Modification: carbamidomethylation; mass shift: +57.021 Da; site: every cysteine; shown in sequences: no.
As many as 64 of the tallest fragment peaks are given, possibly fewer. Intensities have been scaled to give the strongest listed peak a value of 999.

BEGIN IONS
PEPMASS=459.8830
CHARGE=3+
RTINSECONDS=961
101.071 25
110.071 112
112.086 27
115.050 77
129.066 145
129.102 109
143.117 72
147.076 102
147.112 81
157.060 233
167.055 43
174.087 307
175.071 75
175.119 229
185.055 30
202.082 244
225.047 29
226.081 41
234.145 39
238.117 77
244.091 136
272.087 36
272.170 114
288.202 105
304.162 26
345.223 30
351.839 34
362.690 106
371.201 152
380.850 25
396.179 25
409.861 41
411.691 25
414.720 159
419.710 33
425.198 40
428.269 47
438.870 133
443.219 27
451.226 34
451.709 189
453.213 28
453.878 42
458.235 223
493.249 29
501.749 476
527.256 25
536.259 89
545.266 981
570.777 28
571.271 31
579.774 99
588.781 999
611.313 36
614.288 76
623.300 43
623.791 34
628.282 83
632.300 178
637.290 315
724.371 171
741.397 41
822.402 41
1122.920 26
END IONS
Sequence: NSSSSSSPSERPR
Certainty: 0.99
Matched intensity: 67%
Bond coverage: 10 of 12
Protein: Echinoderm microtubule-associated protein-like 3 (EML3, Q32P44)
Organism: Homo sapiens
Peak identities: 112.086 Imm-R-NH3; 147.076 SS-CO internal; 157.060 SS-H2O internal; 174.087 a2; 175.071 SS internal; 175.119 y1; 185.055 b2-NH3; 202.082 b2; 272.087 b3-NH3; 272.170 y2; 362.690 y6-NH3 2+; 371.201 y6 2+; 414.720 y7 2+; 428.269 y3; 453.878 precursor-H2O 3+; 458.235 y8 2+; 501.749 y9 2+; 536.259 y10-H2O 2+; 545.266 y10 2+; 579.774 y11-H2O 2+; 588.781 y11 2+; 623.791 y12-NH3 2+; 632.300 y12 2+; 724.371 y6-NH3; 741.397 y6

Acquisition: Material from Homo sapiens was analysed. The sample: material: colorectal tissue, microdissected cells (FFPE); clinical group: cancer. Digestion of the proteins employed trypsin. Fragmentation technique: HCD.